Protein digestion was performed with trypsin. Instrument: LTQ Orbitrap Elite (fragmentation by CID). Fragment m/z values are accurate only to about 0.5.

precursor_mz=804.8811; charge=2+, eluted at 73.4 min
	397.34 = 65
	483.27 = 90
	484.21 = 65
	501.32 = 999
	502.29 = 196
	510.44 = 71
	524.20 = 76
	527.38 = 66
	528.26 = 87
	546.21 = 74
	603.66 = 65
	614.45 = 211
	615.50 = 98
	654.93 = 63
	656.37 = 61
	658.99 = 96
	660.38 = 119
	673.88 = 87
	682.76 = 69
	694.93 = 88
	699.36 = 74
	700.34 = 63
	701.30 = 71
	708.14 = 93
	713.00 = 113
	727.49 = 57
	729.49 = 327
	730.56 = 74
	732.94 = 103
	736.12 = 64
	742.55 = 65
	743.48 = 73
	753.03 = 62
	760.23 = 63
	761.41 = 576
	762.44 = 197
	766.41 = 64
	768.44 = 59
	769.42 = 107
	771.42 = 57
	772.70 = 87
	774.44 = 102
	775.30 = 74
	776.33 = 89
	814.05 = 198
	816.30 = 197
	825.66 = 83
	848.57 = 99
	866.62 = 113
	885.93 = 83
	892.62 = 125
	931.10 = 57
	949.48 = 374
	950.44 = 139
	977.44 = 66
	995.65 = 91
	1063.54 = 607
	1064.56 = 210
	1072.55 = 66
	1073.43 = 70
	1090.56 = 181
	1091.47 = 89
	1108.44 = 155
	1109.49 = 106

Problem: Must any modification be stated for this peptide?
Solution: The answer is no.

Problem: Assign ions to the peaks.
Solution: 501.32 y5, 614.45 y6 +I, 729.49 y7 +D, 892.62 y8 +Y, 949.48 y9 +G, 1063.54 y10 +N, 546.21 b5, 660.38 b6 +N, 1108.44 b10, 528.26 b5-H2O, 699.36 b7-H2O, 977.44 b9-H2O, 1090.56 b10-H2O, 502.29 y5 M+1, 615.50 y6 M+1, 730.56 y7 M+1, 950.44 y9 M+1, 1064.56 y10 M+1, 1109.49 b10 M+1

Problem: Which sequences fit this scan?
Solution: EDTSINGYDIPAGTR (0.99)

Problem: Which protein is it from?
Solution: Uncharacterized protein (LOC123111960, A0A3B6LM36, Triticum aestivum), residues 389 to 403 (shared; other genes: 6).